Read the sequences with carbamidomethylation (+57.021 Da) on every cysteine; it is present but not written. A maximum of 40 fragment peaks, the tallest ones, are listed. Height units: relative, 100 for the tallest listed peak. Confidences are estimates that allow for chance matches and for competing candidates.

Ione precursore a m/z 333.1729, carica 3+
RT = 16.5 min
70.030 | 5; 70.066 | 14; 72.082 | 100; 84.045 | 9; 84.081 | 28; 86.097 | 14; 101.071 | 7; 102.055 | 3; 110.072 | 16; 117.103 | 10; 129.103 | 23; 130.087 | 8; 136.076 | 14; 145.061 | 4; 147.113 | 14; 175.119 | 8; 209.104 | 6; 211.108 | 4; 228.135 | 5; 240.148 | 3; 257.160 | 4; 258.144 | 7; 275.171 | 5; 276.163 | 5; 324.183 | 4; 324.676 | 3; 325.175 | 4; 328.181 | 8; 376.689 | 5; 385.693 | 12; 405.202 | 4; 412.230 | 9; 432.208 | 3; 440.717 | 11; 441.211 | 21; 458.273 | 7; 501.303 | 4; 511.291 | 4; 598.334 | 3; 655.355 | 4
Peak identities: immonium V 72.082, immonium Q-NH3 84.045, immonium K-NH3 84.081, immonium Q 101.071, immonium H 110.072, y1-H2O 129.103, y1-NH3 130.087, int GS 145.061, y1 147.113, b2-NH3 211.108, b2 228.135, y2-H2O 257.160, y2-NH3 258.144, y2 275.171, y6²⁺ 328.181, y7-H2O²⁺ 376.689, y7²⁺ 385.693, y3 412.230, y8-H2O²⁺ 440.717, y8-NH3²⁺ 441.211, y5 598.334, y6 655.355
Top hit: VQN[+0.9840]GSVHQK, 0.99
Modified residues: deamidation on N3; Molecular formula: C41H68N14O15; Explained intensity: 73%; Cleavages seen: 6 of 8; Protein: YTH domain-containing family protein 2 (YTHDF2, Q9Y5A9); Taxon: Homo sapiens; Order not shown by the fragments: V1-Q2, S5-V6

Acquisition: Organism of origin: Homo sapiens. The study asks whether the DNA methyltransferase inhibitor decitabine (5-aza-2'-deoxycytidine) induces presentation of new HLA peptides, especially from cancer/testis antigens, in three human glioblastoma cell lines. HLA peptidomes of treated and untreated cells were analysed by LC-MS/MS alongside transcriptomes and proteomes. Conditions of this sample: material: glioblastoma cell line cells. Which fragmentation method? HCD.